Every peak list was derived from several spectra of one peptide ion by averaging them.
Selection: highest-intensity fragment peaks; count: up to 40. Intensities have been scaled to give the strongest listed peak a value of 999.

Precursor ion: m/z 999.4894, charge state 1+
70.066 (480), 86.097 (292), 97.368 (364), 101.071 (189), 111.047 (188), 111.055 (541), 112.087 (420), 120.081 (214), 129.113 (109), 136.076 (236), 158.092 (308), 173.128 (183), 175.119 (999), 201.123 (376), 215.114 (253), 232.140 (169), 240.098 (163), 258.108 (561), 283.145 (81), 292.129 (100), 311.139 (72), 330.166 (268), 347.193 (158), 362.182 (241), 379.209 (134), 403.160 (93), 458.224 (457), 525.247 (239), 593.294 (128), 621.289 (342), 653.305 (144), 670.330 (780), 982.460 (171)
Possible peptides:
1) SLEQYFGR: 99%
Modifications: none
Calculated mass: 998.4821 Da
Source protein: Small ribosomal subunit protein uS9 (rpsI, P0A7X3)
Protein positions: 34-41
Order not shown by the fragments: S1-L2
Explained peaks:
70.066 480 none
86.097 292 Imm-L/I
97.368 364 none
101.071 189 Imm-Q
111.047 188 none
111.055 541 none
112.087 420 Imm-R-NH3
120.081 214 Imm-F
129.113 109 Imm-R
136.076 236 Imm-Y
158.092 308 none
173.128 183 a(2)
175.119 999 y(1)
201.123 376 b(2)
215.114 253 none
232.140 169 y(2)
240.098 163 int(EQ-H2O)
258.108 561 int(EQ)
283.145 81 int(YF-CO)
292.129 100 int(QY)
311.139 72 int(YF)
330.166 268 b(3)
347.193 158 none
362.182 241 none
379.209 134 y(3)
403.160 93 none
458.224 457 b(4)
525.247 239 y(4)-NH3
593.294 128 a(5)
621.289 342 b(5)
653.305 144 y(5)-NH3
670.330 780 y(5)
982.460 171 p-NH3

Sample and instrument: Taxon: Escherichia coli. Fragmented by HCD.